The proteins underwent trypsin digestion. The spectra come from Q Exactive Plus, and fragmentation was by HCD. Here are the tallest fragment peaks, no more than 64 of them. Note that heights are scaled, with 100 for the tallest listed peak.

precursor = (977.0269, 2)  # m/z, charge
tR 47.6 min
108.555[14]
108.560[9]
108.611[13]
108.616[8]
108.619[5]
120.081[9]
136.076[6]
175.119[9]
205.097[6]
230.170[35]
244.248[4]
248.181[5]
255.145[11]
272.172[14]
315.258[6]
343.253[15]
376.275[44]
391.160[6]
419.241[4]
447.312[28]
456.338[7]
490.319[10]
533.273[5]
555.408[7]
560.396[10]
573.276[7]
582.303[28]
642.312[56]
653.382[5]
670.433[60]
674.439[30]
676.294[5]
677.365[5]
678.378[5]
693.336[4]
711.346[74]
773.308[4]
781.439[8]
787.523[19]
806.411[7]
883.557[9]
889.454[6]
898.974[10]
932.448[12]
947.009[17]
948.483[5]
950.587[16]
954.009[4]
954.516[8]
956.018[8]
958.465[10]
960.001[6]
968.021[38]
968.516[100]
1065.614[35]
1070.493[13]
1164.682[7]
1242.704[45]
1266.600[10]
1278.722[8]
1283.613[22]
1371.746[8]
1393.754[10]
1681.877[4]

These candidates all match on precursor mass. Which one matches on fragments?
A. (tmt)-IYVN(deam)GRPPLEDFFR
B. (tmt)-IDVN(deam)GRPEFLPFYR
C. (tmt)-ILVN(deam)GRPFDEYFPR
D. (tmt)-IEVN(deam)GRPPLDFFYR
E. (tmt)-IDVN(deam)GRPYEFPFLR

The peptide is (tmt)-ILVN(deam)GRPFDEYFPR (C). Matches among the b and y ions: 2 for A, 4 for B, 16 for C, 2 for D and 2 for E.

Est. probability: 99%
Ion assignments: imm(F) 120.081; imm(Y) 136.076; y1 175.119; tag ion 230.170; y2-NH3 255.145; y2 272.172; a1 315.258; b1 343.253; y3 419.241; b2 456.338; b3 555.408; y4 582.303; y10++ 642.312; b4 670.433; b10-H2O++ 677.365; y5-H2O 693.336; y5 711.346; b6 883.557; prec-H2O++ 968.021; prec-NH3++ 968.516; y8 1070.493; b9 1242.704; y10-NH3 1266.600; y10 1283.613; b10 1371.746; b12 1681.877